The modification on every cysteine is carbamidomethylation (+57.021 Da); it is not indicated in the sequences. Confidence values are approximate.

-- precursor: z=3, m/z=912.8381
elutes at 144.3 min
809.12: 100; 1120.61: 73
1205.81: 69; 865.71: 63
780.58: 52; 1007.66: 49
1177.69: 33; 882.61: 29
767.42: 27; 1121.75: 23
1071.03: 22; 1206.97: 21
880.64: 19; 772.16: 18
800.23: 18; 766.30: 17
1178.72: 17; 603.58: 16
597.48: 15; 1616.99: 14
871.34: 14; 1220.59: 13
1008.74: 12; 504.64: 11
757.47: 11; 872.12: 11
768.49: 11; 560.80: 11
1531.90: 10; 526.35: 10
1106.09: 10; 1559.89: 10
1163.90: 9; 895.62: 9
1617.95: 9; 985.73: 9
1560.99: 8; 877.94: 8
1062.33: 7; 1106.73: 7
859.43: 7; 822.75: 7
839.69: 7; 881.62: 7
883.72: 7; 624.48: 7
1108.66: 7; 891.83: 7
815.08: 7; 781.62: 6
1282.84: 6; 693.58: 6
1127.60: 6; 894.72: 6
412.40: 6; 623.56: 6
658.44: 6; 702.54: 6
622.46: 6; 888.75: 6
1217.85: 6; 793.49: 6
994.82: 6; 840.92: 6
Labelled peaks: 504.64 = b8++; 526.35 = y4+; 560.80 = b9++; 597.48 = y5+; 603.58 = y11++; 623.56 = b5+; 658.44 = y12-H2O++; 702.54 = b12++; 757.47 = b13-H2O++; 766.30 = b13++; 767.42 = y7+; 768.49 = y7+ isotope; 780.58 = y14++; 800.23 = y15-H2O++; 809.12 = y15++; 815.08 = b14++; 865.71 = y16++; 880.64 = a7+; 882.61 = y8+; 883.72 = y8+ isotope; 985.73 = b17++; 1007.66 = b8+; 1008.74 = b8+ isotope; 1071.03 = b19++; 1106.09 = b20++; 1108.66 = y10+; 1120.61 = b9+; 1121.75 = b9+ isotope; 1163.90 = b21++; 1177.69 = b10+; 1178.72 = b10+ isotope; 1205.81 = y11+; 1206.97 = y11+ isotope; 1220.59 = b22++; 1531.90 = b13+; 1559.89 = y14+; 1560.99 = y14+ isotope; 1616.99 = y15+; 1617.95 = y15+ isotope
Likeliest peptide: R(+10)QNVDWVVIGPEQPLIDGLADILR(+10) (near certain)
Mods: a heavy SILAC label on R1 and a heavy SILAC label on R24
Chemical formula: C110[13C]12H198N26[15N]8O36
Theoretical neutral mass: 2735.4873 Da
Bond coverage: 13 of 23
Source protein: Phosphoribosylamine--glycine ligase (purD, A0A0H3K7Y5)
Neutral mass: 2735.492 Da
Order taken from the database: R1-D5, W6-V8, P11-E12, G18-L19, L23-R24

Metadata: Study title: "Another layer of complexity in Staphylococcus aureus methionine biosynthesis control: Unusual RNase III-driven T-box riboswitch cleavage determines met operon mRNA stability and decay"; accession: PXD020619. Organism: Staphylococcus aureus subsp. aureus str. Newman. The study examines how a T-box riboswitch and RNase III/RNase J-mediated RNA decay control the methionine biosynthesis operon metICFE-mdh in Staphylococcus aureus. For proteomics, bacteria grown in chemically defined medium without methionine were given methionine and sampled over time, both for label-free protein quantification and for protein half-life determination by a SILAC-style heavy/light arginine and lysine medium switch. The peptides result from digestion with trypsin. The fragmentation method was CID. Fragment m/z values are accurate only to about 0.5.